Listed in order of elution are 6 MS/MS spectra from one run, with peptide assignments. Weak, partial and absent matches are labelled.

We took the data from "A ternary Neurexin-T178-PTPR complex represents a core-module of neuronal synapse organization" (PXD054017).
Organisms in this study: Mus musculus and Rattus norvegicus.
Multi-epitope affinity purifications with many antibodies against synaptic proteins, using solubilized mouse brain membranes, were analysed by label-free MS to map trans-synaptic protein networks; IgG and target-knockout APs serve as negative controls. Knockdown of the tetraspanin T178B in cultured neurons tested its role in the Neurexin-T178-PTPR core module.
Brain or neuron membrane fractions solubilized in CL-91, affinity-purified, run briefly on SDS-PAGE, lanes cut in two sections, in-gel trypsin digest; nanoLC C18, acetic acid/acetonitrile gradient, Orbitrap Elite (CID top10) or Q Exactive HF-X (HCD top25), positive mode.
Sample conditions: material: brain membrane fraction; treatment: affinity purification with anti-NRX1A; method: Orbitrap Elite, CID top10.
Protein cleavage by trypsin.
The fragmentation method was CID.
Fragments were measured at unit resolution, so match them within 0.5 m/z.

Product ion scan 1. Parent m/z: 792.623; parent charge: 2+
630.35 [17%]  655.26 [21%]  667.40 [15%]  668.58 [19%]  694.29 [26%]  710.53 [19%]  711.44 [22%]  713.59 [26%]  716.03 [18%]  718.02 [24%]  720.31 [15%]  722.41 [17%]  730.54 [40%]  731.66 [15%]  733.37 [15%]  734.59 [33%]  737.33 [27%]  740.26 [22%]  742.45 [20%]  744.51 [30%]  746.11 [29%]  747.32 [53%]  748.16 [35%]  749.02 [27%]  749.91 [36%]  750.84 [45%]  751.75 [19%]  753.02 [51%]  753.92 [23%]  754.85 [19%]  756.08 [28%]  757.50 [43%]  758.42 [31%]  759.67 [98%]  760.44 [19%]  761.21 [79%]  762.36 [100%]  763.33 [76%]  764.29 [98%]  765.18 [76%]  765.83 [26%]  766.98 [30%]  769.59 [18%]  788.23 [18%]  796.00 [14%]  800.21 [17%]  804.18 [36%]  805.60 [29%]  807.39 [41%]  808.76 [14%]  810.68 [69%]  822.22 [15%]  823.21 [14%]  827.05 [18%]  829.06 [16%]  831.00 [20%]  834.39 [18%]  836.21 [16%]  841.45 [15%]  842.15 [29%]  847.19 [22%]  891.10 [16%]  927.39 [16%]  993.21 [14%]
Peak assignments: none
Top hit: unknown

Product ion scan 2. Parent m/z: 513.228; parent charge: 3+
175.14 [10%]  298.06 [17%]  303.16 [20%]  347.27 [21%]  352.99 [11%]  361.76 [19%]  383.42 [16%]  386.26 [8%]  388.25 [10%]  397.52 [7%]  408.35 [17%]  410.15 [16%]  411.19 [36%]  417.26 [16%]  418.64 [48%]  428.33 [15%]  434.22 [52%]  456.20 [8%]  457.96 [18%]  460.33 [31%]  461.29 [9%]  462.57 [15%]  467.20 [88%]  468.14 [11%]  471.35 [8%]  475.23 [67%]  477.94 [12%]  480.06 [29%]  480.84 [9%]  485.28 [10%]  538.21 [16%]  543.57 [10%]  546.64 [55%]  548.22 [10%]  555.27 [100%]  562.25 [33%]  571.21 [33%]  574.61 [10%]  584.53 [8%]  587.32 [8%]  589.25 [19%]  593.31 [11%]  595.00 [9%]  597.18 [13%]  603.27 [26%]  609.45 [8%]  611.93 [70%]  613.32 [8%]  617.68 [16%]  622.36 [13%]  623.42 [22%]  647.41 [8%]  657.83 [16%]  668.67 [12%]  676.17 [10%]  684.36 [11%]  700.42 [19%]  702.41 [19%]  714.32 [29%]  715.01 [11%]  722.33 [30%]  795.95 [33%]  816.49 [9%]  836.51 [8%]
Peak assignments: y1 at 175.14, y2 at 303.16, y5(2+) at 361.76, b3-H2O at 411.19, y6(2+) at 418.64, y3 at 434.22, y7(2+) at 475.23, y8(2+) at 555.27, y4 at 562.25, b4-H2O at 571.21, b4 at 589.25, b9-H2O(2+) at 609.45, y9(2+) at 611.93, b5-H2O at 684.36, b5 at 702.41, y5 at 722.33
Top hit: EWLC(+57.02)LNC(+57.02)QMQR - 99%
Modifications: carbamidomethylation on C4 and carbamidomethylation on C7
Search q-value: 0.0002

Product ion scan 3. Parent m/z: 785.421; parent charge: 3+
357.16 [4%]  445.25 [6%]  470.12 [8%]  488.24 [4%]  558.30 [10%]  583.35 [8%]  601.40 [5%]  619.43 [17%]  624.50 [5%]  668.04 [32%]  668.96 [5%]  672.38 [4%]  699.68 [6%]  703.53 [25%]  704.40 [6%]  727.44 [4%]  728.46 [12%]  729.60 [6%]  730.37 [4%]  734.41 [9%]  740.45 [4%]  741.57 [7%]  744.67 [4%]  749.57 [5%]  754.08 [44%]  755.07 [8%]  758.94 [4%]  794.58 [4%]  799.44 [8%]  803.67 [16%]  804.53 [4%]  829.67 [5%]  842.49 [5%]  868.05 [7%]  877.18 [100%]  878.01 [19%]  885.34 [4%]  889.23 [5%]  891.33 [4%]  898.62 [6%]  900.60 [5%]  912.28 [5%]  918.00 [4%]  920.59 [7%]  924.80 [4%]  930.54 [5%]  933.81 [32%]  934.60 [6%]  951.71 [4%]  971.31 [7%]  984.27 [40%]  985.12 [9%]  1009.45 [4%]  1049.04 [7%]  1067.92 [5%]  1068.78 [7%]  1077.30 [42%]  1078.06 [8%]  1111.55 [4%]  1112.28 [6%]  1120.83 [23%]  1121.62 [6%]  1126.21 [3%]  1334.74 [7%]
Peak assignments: none
Top hit: no reliable match

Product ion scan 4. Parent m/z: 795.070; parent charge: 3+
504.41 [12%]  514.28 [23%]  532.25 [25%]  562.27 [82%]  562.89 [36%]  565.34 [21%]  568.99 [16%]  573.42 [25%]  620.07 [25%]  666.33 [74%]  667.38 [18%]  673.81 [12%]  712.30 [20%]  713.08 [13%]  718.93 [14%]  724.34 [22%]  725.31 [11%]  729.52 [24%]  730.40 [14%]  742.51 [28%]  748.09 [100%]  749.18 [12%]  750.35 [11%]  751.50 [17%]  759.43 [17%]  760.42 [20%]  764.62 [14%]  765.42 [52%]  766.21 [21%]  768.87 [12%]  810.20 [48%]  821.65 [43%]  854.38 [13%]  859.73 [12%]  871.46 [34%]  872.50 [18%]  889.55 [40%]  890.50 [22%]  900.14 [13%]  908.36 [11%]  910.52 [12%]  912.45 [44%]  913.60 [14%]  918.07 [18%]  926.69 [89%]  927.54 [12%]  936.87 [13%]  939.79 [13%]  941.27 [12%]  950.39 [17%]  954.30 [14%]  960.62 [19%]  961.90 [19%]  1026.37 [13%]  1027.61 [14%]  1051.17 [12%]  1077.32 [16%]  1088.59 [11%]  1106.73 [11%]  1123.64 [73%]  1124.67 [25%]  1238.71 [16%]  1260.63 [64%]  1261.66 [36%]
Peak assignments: b5-H2O at 514.28, b5 at 532.25, y10(2+) at 562.27, y5 at 565.34, b11(2+) at 573.42, y11(2+) at 620.07, y6 at 666.33, y6+i at 667.38, y13(2+) at 712.30, b7 at 742.51, y14(2+) at 748.09, y7 at 765.42, b15(2+) at 810.20, y15(2+) at 821.65, b16(2+) at 859.73, b8-H2O at 871.46, b8-H2O+i at 872.50, b8 at 889.55, b8+i at 890.50, y8 at 912.45, y8+i at 913.60, y17(2+) at 926.69, b9 at 960.62, y10 at 1123.64, y10+i at 1124.67, y11 at 1238.71, b12 at 1260.63, b12+i at 1261.66
Top hit: LVATM(+15.99)PLFANADPNFVTAM(+15.99)LSK - 99%
Modifications: oxidation on M5 and oxidation on M19
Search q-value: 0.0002

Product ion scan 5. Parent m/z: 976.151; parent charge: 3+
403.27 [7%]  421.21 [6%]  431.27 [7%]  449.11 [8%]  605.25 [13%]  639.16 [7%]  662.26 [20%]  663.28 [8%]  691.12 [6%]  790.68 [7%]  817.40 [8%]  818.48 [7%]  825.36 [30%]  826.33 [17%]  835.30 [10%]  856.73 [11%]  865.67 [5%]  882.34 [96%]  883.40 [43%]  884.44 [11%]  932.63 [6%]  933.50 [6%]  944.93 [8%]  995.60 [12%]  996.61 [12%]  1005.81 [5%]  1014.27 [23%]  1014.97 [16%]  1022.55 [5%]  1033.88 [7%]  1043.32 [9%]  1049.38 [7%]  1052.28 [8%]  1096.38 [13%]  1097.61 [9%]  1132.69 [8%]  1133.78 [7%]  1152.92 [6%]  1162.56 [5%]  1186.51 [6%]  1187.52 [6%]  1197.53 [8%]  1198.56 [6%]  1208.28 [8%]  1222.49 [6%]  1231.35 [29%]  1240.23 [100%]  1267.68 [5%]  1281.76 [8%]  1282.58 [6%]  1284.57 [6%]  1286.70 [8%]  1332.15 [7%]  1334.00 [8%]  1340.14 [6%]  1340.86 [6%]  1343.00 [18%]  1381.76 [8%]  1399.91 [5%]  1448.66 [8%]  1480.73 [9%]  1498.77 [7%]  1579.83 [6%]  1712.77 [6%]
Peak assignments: a4 at 421.21, b4-H2O at 431.27, b4 at 449.11, y5 at 605.25, y6 at 662.26, y6+i at 663.28, b8-H2O at 817.40, y7 at 825.36, y7+i at 826.33, b8 at 835.30, y8 at 882.34, y8+i at 883.40, y17-NH3(2+) or y17-H2O(2+) at 944.93, y9 at 995.60, y10 at 1096.38, y11 at 1197.53, y11+i at 1198.56, y24(2+) at 1340.14, b25-H2O(2+) or y25-NH3(2+) at 1381.76
Top hit: FTSIPAAFWYTIVTMTTLGYGDM(+15.99)VPK - 90%
Modifications: oxidation on M23
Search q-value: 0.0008

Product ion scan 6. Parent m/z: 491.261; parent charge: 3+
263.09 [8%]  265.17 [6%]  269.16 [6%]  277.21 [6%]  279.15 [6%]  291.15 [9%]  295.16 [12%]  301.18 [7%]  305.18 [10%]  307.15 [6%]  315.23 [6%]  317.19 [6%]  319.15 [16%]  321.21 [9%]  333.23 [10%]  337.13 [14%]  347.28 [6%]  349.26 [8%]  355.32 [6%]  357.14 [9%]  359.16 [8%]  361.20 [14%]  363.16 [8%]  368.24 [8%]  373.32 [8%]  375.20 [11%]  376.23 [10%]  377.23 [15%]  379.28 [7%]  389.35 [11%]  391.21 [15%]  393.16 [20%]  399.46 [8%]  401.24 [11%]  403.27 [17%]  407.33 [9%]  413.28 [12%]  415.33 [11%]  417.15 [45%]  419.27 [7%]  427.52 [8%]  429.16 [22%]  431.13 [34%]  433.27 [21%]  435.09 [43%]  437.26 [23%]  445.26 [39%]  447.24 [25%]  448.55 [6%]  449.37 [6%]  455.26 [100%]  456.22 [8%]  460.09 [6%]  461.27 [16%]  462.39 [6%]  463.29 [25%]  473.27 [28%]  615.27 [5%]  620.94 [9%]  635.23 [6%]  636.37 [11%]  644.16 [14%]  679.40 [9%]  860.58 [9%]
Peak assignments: none
Top hit: not identified